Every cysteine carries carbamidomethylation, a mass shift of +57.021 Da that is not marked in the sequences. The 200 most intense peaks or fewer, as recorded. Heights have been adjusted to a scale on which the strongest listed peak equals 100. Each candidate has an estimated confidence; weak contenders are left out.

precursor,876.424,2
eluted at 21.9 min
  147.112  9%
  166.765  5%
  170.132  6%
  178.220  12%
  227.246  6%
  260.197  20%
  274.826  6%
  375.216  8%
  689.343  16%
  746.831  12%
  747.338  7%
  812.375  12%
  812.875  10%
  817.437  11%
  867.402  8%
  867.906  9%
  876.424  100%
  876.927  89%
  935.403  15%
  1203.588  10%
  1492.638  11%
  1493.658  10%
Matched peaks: y1+ +K at 147.112; y2+ +L at 260.197; y3+ +D at 375.216; y6+ +GQE at 689.343; y7+ +K at 817.437; y10+ +EQE at 1203.588; y13++ +YEQ at 812.375; b7+ at 935.403; b12+ at 1492.638; b12++ at 746.831; precursor-H2O++ at 867.402; precursor++ at 876.424; b12++ 13C at 747.338; y13++ 13C at 812.875; precursor-H2O++ 13C at 867.906; precursor++ 13C at 876.927
Ranking:
* KYEQEQEKGQEDLK (90%)
Calculated mass: 1750.8374 Da
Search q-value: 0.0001
Source protein: Translation initiation factor IF-2, mitochondrial (MTIF2, P46199)
Taxon: Homo sapiens
Measured neutral mass: 1750.833 Da
Residues the ladder does not order: Y2-Q4, E5-E7, G9-E11

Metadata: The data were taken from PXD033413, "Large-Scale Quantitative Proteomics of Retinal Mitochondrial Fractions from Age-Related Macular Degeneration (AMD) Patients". The analysed material came from Homo sapiens. The sample: material: retinal pigment epithelium, organelle-enriched fraction; clinical group: early AMD (Minnesota Grading System stage 2). The peptides result from digestion with trypsin. What were the spectra measured on? Orbitrap Fusion Lumos.